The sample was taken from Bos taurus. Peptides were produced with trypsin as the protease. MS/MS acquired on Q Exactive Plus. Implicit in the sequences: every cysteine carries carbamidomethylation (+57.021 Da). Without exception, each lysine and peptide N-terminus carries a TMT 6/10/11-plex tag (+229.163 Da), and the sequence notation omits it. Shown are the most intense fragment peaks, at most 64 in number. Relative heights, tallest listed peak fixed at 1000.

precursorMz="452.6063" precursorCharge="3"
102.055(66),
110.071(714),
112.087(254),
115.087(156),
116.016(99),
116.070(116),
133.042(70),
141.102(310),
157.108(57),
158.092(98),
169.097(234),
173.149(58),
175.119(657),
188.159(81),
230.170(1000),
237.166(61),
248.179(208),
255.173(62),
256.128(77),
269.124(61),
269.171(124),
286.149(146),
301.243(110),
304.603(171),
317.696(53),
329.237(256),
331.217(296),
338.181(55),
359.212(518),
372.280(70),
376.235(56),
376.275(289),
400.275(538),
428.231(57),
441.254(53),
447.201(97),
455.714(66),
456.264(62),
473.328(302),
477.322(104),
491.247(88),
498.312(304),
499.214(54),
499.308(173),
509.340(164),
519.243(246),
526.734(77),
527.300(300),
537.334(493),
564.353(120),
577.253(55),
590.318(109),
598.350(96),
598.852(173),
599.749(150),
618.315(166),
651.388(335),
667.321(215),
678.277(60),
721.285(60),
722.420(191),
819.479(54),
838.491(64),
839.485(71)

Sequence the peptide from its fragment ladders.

With m/z 452.6063 and charge 3+, the precursor has a neutral mass of 1354.797 Da.

Start at 19.018 (water plus a proton) and follow the y series from the C-terminus:
y1 376.275: +357.257 = K(+229.16)
y2 477.322: +101.047 = T
y3 564.353: +87.031 = S
y4 651.388: +87.035 = S
y5 722.420: +71.032 = A
y6 819.479: +97.059 = P
Between the last y ion and the whole peptide (MH+): 536.33 = a gap, left open

b-ion ladder, read starting at the N-terminus, from a single proton (1.007):
b1 329.237: +328.230 = V with the terminal +229.16
b2 400.275: +71.038 = A
b3 537.334: +137.059 = H

The matched peptide reads VAHPASSTK and has a calculated mass of 1354.797 Da.

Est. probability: 0.99
Identified fragments: {"110.071": "imm(H)", "230.170": "intact tag", "256.128": "int(PAS)", "269.171": "b3++", "301.243": "a1+", "317.696": "b4++", "329.237": "b1+", "372.280": "a2+", "376.275": "y1+", "400.275": "b2+", "477.322": "y2+", "509.340": "a3+", "537.334": "b3+", "564.353": "y3+", "651.388": "y4+", "722.420": "y5+", "819.479": "y6+"}